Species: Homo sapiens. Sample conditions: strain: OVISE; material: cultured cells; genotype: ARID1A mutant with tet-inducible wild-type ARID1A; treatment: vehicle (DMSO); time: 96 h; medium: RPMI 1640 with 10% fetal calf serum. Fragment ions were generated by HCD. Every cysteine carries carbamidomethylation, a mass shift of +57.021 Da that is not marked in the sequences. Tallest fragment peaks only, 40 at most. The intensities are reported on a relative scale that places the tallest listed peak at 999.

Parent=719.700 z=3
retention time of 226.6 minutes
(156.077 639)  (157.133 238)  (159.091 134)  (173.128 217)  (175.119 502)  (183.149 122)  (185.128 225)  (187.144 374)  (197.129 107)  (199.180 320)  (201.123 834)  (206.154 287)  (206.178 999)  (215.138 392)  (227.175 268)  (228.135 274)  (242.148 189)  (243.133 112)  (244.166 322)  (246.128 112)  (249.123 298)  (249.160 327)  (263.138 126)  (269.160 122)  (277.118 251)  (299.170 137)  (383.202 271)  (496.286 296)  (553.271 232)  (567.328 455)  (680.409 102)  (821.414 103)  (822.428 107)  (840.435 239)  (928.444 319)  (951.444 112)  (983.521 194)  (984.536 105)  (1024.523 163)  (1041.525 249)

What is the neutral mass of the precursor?
The neutral mass is 2156.078 Da, from (m/z − 1.00728) × 3.

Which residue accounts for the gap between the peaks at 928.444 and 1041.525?
Gap: 113.081 | Match: leucine or isoleucine (L/I) | Residue mass: 113.084

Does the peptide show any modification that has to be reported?
Nope.

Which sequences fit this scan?
LLELCNQGLFECLALNLH
How sure: 0.99

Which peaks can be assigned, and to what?
156.08 is y1 | 269.16 is y2 | 383.20 is y3 | 496.29 is y4 | 567.33 is y5 | 680.41 is y6 | 840.44 is y7 | 227.18 is b2 | 928.44 is b8 | 1041.53 is b9 | 1024.52 is b9-NH3 | 199.18 is a2 | 299.17 is int. QGL

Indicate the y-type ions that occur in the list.
y1, y2, y3, y4, y5, y6 and y7.

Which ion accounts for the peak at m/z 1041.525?
Ion b9 is the peak at m/z 1041.525: the first 9 residues (LLELCNQGL), charge 1+.